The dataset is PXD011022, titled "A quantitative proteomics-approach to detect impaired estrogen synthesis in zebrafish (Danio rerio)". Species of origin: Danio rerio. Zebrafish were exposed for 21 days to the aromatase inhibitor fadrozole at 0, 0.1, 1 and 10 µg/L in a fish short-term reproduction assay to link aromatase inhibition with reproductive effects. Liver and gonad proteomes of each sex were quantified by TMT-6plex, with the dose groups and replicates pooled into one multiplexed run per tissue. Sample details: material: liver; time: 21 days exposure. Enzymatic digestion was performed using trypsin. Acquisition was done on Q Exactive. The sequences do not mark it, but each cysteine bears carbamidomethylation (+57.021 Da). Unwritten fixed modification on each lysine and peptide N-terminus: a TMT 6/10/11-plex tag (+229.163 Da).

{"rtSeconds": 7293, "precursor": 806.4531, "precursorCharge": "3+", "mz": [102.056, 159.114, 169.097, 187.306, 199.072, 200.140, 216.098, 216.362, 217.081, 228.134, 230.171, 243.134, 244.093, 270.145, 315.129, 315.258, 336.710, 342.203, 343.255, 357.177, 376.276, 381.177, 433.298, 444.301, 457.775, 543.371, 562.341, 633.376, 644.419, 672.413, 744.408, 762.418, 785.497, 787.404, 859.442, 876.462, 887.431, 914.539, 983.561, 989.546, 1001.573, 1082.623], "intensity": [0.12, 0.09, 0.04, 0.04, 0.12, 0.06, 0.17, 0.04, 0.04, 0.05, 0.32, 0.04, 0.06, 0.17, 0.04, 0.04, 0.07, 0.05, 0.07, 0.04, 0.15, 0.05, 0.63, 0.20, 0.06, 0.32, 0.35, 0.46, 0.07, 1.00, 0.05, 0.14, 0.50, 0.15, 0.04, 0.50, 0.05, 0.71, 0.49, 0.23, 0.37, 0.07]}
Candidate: ITVELESVTNLLNEAEGK [confident, 99%]
Modifications: only the fixed ones | Formula: C100[13C]8H183N23[15N]2O36 | Error: -3.8 ppm | Cleavages seen: 14 of 17 | From protein: Myosin-11a isoform X1 (myh11a, A0A8M9QFE6) | Residues: 1292-1309 | Taxon: Danio rerio | Observed mass: 2416.337 Da | Stretches of unproven order: V8-L11
Interpreted peaks: [(376.276, "y1"), (433.298, "y2"), (562.341, "y3"), (633.376, "y4"), (762.418, "y5"), (876.462, "y6"), (989.546, "y7"), (343.255, "b1"), (444.301, "b2"), (543.371, "b3"), (672.413, "b4"), (785.497, "b5"), (914.539, "b6"), (1001.573, "b7"), (744.408, "y5-H2O"), (859.442, "y6-NH3"), (983.561, "b7-H2O"), (1082.623, "b8-H2O"), (315.258, "a1"), (644.419, "a4"), (199.072, "internal ES-H2O"), (200.140, "internal NL-CO"), (216.098, "internal TN"), (217.081, "internal ES"), (228.134, "internal NL"), (243.134, "internal EL"), (244.093, "internal NE"), (315.129, "internal NEA"), (342.203, "internal VEL"), (357.177, "internal LNE"), (102.056, "Imm-E"), (230.171, "whole tag")]